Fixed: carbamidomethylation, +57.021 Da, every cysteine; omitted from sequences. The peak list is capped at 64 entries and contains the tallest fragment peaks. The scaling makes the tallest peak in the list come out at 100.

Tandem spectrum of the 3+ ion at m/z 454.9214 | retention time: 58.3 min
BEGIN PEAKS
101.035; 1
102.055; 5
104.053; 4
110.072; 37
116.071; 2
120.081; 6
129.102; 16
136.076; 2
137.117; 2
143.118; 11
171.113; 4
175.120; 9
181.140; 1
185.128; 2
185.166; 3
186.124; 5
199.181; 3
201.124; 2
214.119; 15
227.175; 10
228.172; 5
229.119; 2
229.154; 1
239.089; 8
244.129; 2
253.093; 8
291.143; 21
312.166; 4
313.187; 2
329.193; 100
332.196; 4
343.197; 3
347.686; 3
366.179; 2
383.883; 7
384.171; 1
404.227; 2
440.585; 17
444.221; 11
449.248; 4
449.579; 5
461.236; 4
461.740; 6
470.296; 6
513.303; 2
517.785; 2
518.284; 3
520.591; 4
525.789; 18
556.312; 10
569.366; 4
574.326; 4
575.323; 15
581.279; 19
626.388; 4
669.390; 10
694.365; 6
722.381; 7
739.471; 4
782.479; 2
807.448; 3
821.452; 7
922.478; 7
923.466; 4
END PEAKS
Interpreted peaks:
ion	m/z
y3	329.193
imm H	110.072
y5++	291.143
y5	581.279
y9++	525.789
y10++	575.323
b2	214.119
y4	444.221
b6	669.390
internal II	227.175
b5	556.312
y1	175.120
internal HD	253.093
y8	922.478
y10+++	383.883
internal KDII	470.296
y8++	461.740
y6	694.365
internal VK	228.172
parent-NH3+++ isotope	449.579
a2	186.124
y3-NH3	312.166
parent-NH3+++	449.248
internal II-CO	199.181
y7	807.448
y6++	347.686
internal VKD	343.197
b3	313.187
internal DI-CO	201.124
y7++	404.227
b7	782.479
b9++	517.785
internal KD	244.129
internal IHD	366.179
internal DI	229.119
b1	101.035
Interpretation: (carb)-GIVKDIIHDPGR
Probability correct: 99%
Modifications: carbamylation on the N-terminus; Formula: C59H99N19O18; Calculated mass: 1361.7415 Da; Precursor error: +0.6 ppm; Intensity explained: 73%; Protein: Large ribosomal subunit protein uL2 (RPL8, P62917); Protein positions: 43-54; Measured neutral mass: 1361.742 Da; Stretches of unproven order: P10-G11

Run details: The sample originates from Homo sapiens. The proteins underwent trypsin digestion. Ions fragmented via HCD.